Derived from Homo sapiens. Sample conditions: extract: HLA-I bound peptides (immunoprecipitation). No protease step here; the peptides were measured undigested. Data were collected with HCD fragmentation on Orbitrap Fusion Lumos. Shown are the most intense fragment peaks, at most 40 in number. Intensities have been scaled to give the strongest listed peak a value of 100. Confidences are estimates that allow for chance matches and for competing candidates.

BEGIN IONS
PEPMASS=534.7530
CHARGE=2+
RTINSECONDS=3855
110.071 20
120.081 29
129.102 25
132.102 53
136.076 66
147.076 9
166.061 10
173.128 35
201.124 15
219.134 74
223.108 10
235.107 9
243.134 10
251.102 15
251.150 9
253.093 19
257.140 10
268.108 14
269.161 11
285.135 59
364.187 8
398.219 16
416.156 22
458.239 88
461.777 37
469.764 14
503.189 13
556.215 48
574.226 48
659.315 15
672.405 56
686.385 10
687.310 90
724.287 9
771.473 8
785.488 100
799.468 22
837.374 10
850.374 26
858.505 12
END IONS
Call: DHYSAIYSL (99%)
Modifications: none; Calculated monoisotopic mass: 1067.4924 Da; Share of listed intensity explained: 47%; Cleavages seen: 7 of 8; Protein match: Serine/threonine-protein kinase SIK3 (SIK3, Q9Y2K2); Location: 373-381; Species: Homo sapiens; Order not fixed by the main ion series: D1-H2
Annotation: H immonium (110.071), y1 (132.102), Y immonium (136.076), y2-H2O (201.124), y2 (219.134), int(YS-CO) (223.108), int(YS) (251.102), b2 (253.093), y3-H2O (364.187), b3 (416.156), b4 (503.189), b5-H2O (556.215), b5 (574.226), a6 (659.315), b6 (687.310), b7 (850.374)